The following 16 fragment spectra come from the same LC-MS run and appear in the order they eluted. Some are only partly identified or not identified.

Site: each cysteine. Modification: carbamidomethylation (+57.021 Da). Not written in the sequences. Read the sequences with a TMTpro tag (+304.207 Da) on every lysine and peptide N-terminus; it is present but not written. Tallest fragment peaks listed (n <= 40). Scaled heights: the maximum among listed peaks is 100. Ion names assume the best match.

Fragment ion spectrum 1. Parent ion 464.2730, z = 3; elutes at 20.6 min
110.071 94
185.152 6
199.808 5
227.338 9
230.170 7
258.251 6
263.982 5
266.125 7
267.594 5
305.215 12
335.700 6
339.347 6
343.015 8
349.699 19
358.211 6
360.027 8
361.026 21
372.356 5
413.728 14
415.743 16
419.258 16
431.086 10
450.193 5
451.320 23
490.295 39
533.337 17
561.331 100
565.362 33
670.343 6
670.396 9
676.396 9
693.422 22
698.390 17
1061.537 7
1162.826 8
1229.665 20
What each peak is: 561.33 is b3, 110.07 is Imm-H, 490.30 is b2, 565.36 is y2, 451.32 is y1, 693.42 is y3, 349.70 is b4^2+, 533.34 is a3, 698.39 is b4, 415.74 is y4^2+, 419.26 is b1, 413.73 is b5^2+, 305.22 is intact tag, 676.40 is y3-17, 670.40 is a4, 266.13 is internal-HQ
Sequence: NAAHQNK (confident, 99%)

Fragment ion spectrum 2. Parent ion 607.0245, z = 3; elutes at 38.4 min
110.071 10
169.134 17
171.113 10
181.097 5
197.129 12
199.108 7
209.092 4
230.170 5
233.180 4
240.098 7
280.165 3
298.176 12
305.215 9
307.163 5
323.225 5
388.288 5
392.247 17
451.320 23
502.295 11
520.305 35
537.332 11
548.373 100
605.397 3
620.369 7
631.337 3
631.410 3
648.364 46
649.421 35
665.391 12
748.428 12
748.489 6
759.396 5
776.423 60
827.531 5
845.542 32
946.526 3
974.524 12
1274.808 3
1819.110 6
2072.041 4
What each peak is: 548.37 is y2, 776.42 is b4, 648.36 is b3, 520.31 is b2, 649.42 is y3, 845.54 is y5, 451.32 is y1, 169.13 is internal-PV-28, 392.25 is b1, 298.18 is internal-TPV, 748.43 is a4, 197.13 is internal-PV, 974.52 is b6, 502.30 is b2-18, 171.11 is internal-PT-28, 305.22 is intact tag, 199.11 is internal-PT, 620.37 is a3, 748.49 is y4, 181.10 is internal-PT-18, 759.40 is b4-17, 827.53 is y5-18, 946.53 is a6, 631.41 is y3-18, 280.17 is internal-TPV-18, 631.34 is b3-17
Sequence: SQQQPTPVTPK (confident, 99%)

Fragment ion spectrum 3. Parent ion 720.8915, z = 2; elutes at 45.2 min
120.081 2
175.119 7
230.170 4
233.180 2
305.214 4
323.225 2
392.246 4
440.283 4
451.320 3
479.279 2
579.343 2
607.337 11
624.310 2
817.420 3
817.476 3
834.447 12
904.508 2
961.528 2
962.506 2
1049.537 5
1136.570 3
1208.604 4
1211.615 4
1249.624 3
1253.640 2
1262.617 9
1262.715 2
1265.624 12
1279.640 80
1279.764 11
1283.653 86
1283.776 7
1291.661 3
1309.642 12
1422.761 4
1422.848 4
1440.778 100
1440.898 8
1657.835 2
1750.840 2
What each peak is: 1440.78 is precursor, 834.45 is y8, 607.34 is b3, 175.12 is y1, 1049.54 is y10, 305.21 is intact tag, 392.25 is b1, 817.42 is y8-17, 817.48 is b5, 479.28 is b2, 962.51 is y9, 120.08 is Imm-F, 624.31 is y6, 579.34 is a3, 961.53 is b7, 904.51 is b6
Sequence: SSQPLSGFSAR (probable, 90%)

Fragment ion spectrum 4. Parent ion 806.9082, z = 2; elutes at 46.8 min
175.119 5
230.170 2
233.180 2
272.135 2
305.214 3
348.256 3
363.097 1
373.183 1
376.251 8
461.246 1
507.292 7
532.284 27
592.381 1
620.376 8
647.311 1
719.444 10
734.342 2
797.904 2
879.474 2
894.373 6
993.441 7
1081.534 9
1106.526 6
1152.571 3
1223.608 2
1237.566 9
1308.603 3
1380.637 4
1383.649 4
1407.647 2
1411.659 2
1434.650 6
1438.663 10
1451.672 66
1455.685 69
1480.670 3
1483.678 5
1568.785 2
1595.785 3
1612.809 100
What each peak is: 1612.81 is precursor, 532.28 is y5, 719.44 is b4, 1237.57 is y11, 1081.53 is b7, 620.38 is b3, 376.25 is b1, 507.29 is b2, 993.44 is y9, 894.37 is y8, 1106.53 is y10, 175.12 is y1, 305.21 is intact tag, 1152.57 is b8, 348.26 is a1, 734.34 is y7, 879.47 is b5, 797.90 is precursor-18^2+, 272.14 is y2-17, 1223.61 is b9, 647.31 is y6, 363.10 is internal-CSD, 461.25 is y4, 373.18 is y3-17, 592.38 is a3
Sequence: AMLVCSDAATNR (confident, 99%)

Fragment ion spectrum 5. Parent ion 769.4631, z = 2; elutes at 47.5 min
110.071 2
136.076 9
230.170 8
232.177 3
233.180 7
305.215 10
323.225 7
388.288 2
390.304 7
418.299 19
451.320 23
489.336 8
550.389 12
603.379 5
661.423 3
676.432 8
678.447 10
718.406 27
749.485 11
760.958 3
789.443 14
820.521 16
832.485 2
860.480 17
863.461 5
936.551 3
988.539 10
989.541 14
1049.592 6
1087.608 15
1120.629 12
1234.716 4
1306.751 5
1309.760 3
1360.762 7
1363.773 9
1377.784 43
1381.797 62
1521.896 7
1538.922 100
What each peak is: 718.41 is b4, 451.32 is y1, 418.30 is b1, 860.48 is b6, 820.52 is y5, 1087.61 is b8, 789.44 is b5, 550.39 is y2, 1120.63 is y8, 749.49 is y4, 678.45 is y3, 988.54 is b7, 305.22 is intact tag, 489.34 is b2, 390.30 is a1, 1049.59 is y7, 603.38 is b3, 760.96 is precursor-17^2+, 661.42 is y3-17, 832.49 is a6
Sequence: LANDAAQVK (confident, 99%)

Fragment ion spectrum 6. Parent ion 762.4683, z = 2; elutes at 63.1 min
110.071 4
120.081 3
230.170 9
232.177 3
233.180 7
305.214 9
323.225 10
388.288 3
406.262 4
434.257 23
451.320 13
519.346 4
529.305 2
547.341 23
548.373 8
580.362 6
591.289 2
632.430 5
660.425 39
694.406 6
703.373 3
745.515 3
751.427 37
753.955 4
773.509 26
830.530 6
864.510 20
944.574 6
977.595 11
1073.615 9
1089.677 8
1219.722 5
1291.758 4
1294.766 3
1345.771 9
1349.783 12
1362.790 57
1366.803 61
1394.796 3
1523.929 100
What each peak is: 1523.93 is precursor, 660.43 is b3, 751.43 is y4, 773.51 is b4, 547.34 is b2, 434.26 is b1, 864.51 is y5, 451.32 is y1, 977.60 is y6, 305.21 is intact tag, 1073.62 is b7, 830.53 is b5, 694.41 is y3, 580.36 is y2, 944.57 is b6, 632.43 is a3, 406.26 is a1, 753.96 is precursor-17^2+, 519.35 is a2, 745.52 is a4
Sequence: ELLIGNEK (confident, 99%)

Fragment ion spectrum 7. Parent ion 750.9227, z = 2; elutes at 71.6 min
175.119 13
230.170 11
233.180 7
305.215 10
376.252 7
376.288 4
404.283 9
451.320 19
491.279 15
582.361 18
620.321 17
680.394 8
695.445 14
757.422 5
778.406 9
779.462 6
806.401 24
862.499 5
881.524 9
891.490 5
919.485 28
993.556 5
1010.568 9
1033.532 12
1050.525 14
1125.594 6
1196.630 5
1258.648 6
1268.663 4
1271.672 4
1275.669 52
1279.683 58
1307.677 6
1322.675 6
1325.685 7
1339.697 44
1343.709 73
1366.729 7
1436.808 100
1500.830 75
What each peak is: 1500.83 is precursor, 919.49 is b5, 806.40 is b4, 451.32 is y1, 582.36 is y2, 620.32 is b3, 491.28 is b2, 695.45 is y3, 1050.53 is b6, 305.22 is intact tag, 881.52 is y4, 778.41 is a4, 1010.57 is y5, 376.25 is b1, 1125.59 is y6, 891.49 is a5
Sequence: ADEWLMK (confident, 99%)

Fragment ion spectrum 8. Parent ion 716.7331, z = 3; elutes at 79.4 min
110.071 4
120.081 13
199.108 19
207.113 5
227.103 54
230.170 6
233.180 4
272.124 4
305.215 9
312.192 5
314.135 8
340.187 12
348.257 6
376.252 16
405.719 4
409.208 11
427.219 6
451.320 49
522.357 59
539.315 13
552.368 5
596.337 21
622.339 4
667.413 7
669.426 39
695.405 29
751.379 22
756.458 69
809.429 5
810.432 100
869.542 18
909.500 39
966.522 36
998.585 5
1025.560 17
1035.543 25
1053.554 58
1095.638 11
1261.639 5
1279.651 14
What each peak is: 810.43 is b5, 756.46 is y4, 522.36 is y2, 1053.55 is b8, 227.10 is internal-PE, 451.32 is y1, 909.50 is b6, 669.43 is y3, 966.52 is b7, 695.41 is b4, 1035.54 is b8-18, 596.34 is b3, 199.11 is internal-PE-28, 869.54 is y5, 1025.56 is a8, 376.25 is b1, 1279.65 is b10, 539.32 is b2, 120.08 is Imm-F, 340.19 is internal-PEI, 1095.64 is y7, 305.22 is intact tag, 314.14 is internal-SPE, 667.41 is a4, 348.26 is a1, 427.22 is internal-SPEI, 998.59 is y6, 1261.64 is b10-18, 272.12 is internal-GVD
Sequence: AYGVDVGSPEISFAK (confident, 99%)

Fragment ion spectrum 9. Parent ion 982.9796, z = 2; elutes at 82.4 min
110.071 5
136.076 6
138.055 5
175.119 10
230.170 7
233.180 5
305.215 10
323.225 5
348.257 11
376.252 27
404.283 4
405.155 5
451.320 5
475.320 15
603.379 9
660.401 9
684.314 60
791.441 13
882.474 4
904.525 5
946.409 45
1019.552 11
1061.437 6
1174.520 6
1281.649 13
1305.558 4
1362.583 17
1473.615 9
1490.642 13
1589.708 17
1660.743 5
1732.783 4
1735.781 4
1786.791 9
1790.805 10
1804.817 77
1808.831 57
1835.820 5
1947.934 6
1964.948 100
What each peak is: 1964.95 is precursor, 684.31 is y5, 946.41 is y7, 376.25 is b1, 1362.58 is y11, 1589.71 is y13, 475.32 is b2, 1490.64 is y12, 1281.65 is b9, 791.44 is b5, 348.26 is a1, 1019.55 is b7, 175.12 is y1, 305.22 is intact tag, 1473.62 is y12-17, 603.38 is b3, 660.40 is b4, 1174.52 is y9, 136.08 is Imm-Y, 1061.44 is y8, 405.16 is y3-17, 904.53 is b6, 1305.56 is y10
Sequence: AVQGMLDFDYVCSR (confident, 99%)

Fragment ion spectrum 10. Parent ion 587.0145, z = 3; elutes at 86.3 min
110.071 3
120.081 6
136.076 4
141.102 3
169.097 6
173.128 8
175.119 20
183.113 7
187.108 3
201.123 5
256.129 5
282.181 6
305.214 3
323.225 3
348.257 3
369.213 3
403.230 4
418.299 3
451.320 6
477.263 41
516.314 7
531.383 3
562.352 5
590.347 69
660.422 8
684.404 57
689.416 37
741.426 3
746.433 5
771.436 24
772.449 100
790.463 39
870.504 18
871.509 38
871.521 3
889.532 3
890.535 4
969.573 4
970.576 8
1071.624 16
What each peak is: 772.45 is b5-18, 590.35 is b3, 684.40 is y6, 477.26 is b2, 790.46 is b5, 689.42 is b4, 771.44 is y7, 175.12 is y1, 870.50 is y8, 173.13 is internal-VT-28, 516.31 is y4, 183.11 is internal-VT-18, 282.18 is internal-PAL, 169.10 is internal-PA, 562.35 is a3, 201.12 is internal-VT, 256.13 is internal-SPA, 403.23 is y3, 969.57 is y9, 871.52 is b6-18, 889.53 is b6, 369.21 is internal-SPAL, 305.21 is intact tag, 141.10 is internal-PA-28, 187.11 is internal-VS
Sequence: GDIVTVVSPALLDR (confident, 99%)

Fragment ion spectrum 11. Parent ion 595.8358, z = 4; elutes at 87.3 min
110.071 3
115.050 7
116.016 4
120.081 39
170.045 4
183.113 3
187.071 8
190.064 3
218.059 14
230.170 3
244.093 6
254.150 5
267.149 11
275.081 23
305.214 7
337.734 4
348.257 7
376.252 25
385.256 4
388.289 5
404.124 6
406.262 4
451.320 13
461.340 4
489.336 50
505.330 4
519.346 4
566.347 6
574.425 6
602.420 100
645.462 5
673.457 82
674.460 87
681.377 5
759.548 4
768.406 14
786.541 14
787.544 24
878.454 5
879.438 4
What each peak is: 305.21 is intact tag, 406.26 is b1, 385.26 is y3, 519.35 is b2, 110.07 is Imm-H
Sequence: TLISGMIDEPHAIVVDPLR (possible, 45%); something else (possible, 55%)

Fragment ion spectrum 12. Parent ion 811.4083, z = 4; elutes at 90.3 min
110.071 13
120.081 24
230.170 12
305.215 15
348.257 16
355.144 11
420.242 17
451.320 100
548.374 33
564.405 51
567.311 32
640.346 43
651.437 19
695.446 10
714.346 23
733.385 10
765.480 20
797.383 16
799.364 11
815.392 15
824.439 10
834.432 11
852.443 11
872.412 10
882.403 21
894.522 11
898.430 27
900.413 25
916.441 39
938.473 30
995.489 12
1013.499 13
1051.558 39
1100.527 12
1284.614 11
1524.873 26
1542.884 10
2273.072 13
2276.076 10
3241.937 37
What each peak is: 451.32 is y1, 564.41 is y2, 916.44 is b5, 567.31 is b2, 898.43 is b5-18, 120.08 is Imm-F, 714.35 is b3, 765.48 is y4, 651.44 is y3, 420.24 is b1, 797.38 is b4-18, 305.22 is intact tag, 815.39 is b4, 1013.50 is b6, 995.49 is b6-18, 894.52 is y5, 355.14 is internal-PPC, 852.44 is b5-64
Sequence: DFM(+15.99)TTPPCITTETISTTMENSLK (confident, 99%)

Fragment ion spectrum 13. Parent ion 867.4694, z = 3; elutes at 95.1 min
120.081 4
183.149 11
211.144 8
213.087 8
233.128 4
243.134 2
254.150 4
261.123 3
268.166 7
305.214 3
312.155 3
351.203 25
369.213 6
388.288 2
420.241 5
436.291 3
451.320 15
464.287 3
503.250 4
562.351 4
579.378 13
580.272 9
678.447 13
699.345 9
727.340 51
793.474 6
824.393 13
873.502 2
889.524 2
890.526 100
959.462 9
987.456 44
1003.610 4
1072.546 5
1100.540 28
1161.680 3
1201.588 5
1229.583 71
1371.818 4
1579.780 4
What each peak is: 890.53 is y5, 1229.58 is b7, 727.34 is b3, 987.46 is b5, 1100.54 is b6, 451.32 is y1, 579.38 is y2, 824.39 is b4, 678.45 is y3, 183.15 is internal-PL-28, 580.27 is b2, 959.46 is a5, 699.35 is a3, 213.09 is internal-PD, 211.14 is internal-PL, 268.17 is internal-PLG, 793.47 is y4, 369.21 is internal-PLGT, 1072.55 is a6, 1201.59 is a7, 420.24 is b1, 1003.61 is y6, 562.35 is y2-17, 503.25 is internal-PYLE, 120.08 is Imm-F, 1371.82 is y10, 233.13 is internal-PY-28, 1579.78 is b11-18, 312.16 is internal-PDV, 1161.68 is y8, 261.12 is internal-PY, 305.21 is intact tag, 243.13 is internal-LE, 873.50 is y5-17
Sequence: DCFPYLEPLGTIPDVQK (confident, 99%)

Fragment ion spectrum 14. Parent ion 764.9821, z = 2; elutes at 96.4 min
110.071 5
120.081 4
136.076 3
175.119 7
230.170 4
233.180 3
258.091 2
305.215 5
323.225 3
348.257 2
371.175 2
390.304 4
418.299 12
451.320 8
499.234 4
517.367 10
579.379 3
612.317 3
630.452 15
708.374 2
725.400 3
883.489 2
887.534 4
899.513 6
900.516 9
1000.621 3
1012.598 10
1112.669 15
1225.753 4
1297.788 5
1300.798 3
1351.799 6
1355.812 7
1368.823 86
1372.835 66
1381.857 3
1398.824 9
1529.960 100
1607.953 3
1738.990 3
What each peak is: 630.45 is b3, 418.30 is b1, 1012.60 is y8, 517.37 is b2, 175.12 is y1, 899.51 is y7, 305.22 is intact tag, 390.30 is a1, 887.53 is b5, 1000.62 is b6
Sequence: LVLPCLQLLR (confident, 99%)

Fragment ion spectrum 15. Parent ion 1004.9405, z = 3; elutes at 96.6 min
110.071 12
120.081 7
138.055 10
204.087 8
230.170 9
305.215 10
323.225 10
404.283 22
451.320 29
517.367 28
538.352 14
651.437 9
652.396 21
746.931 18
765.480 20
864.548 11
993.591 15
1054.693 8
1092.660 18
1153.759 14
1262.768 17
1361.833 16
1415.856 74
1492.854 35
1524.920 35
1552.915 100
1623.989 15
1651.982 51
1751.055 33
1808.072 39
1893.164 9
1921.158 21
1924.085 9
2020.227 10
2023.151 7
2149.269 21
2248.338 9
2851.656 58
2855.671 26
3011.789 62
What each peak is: 1552.92 is b8, 1415.86 is b7, 1651.98 is b9, 1808.07 is b11, 1524.92 is a8, 1751.06 is b10, 451.32 is y1, 1921.16 is b12, 652.40 is y3, 2149.27 is b14, 765.48 is y4, 1092.66 is y7, 1262.77 is y9, 1361.83 is y10, 1623.99 is a9, 993.59 is y6, 1153.76 is b5, 538.35 is y2, 110.07 is Imm-H, 864.55 is y5, 2020.23 is b13, 305.22 is intact tag, 1893.16 is a12, 2248.34 is b15, 1054.69 is b4, 120.08 is Imm-F
Sequence: KFGLVFDHVVGIVEVINSK (confident, 99%)

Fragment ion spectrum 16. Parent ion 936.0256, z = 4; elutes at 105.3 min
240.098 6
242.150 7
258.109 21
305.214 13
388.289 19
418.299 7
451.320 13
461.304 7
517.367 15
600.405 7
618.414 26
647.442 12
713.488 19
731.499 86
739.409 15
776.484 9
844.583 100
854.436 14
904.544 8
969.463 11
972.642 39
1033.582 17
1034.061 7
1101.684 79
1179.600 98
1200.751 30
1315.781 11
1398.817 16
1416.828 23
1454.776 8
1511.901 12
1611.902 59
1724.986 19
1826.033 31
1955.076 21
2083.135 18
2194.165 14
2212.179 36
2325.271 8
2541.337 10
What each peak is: 844.58 is b5, 1179.60 is y7, 731.50 is b4, 1101.68 is b7, 1611.90 is y8, 972.64 is b6, 2212.18 is y13, 1826.03 is y10, 1200.75 is b8, 618.41 is b3, 1416.83 is b10, 258.11 is internal-QE, 1955.08 is y11, 713.49 is b4-18, 1724.99 is y9, 2083.14 is y12, 1398.82 is b10-18, 739.41 is y3, 517.37 is b2, 854.44 is y4, 2194.17 is y13-18, 451.32 is y1, 305.21 is intact tag, 1511.90 is b11-18, 647.44 is internal-TIK, 1315.78 is b9, 969.46 is y5, 2541.34 is y16, 776.48 is internal-ETIK, 2325.27 is y14, 242.15 is internal-LQ, 418.30 is b1, 600.41 is b3-18, 240.10 is internal-QE-18
Sequence: LVTLLQEVDTIEQETIKPLDDCQK (confident, 99%)

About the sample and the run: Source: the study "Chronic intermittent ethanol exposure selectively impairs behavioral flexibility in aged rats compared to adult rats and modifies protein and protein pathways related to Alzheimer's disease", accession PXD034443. In terms of species, the sample is from Rattus norvegicus. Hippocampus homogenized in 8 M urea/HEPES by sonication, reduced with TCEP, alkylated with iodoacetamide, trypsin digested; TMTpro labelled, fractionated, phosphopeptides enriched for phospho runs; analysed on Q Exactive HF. Recorded for this sample: material: hippocampus; time: aged (70 weeks old at start); tmt mix: ethanol gavage and water gavage rats; fraction: 4. Digested with trypsin. Instrument of acquisition: Q Exactive HF.